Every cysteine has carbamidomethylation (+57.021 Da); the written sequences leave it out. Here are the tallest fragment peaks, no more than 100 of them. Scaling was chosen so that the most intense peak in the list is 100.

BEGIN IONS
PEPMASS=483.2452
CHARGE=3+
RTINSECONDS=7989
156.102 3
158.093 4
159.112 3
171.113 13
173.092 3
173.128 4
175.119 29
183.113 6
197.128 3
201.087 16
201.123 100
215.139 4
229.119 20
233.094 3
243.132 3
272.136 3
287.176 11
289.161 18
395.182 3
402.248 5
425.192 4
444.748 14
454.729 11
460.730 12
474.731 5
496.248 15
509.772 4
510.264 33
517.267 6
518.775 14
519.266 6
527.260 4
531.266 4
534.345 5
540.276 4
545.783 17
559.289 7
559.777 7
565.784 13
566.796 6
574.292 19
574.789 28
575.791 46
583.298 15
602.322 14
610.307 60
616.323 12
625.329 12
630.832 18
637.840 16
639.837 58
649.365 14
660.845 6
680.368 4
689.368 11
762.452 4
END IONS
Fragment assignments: 175.119 y1+ | 287.176 y4++ | 444.748 y7++ | 510.264 y8++ | 574.789 y9++ | 610.307 y10++ | 229.119 b2+ | 158.093 y1-NH3+ | 565.784 y9-H2O++ | 201.123 a2+ | 173.092 internal-AE-CO | 201.087 internal-AE | 215.139 internal-EL-CO | 243.132 internal-EL
Possible peptides:
1. DLAEMSLDELRR [99%]
Formula: C59H102N18O22S; Calculated monoisotopic mass: 1446.7137 Da; Precursor mass error: +0.1 ppm; Intensity explained: 43%; Bond coverage: 6 of 11; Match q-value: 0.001; Protein match: Argininosuccinate lyase (argH, P50987); Position in protein: 406-417; Species: Pseudomonas aeruginosa; Precursor neutral mass: 1446.714 Da

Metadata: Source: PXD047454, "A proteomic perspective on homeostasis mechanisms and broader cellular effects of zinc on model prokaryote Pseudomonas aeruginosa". The sample originates from Pseudomonas aeruginosa PAO1. Peptides were generated by digestion with trypsin. The instrument in this experiment was Q Exactive.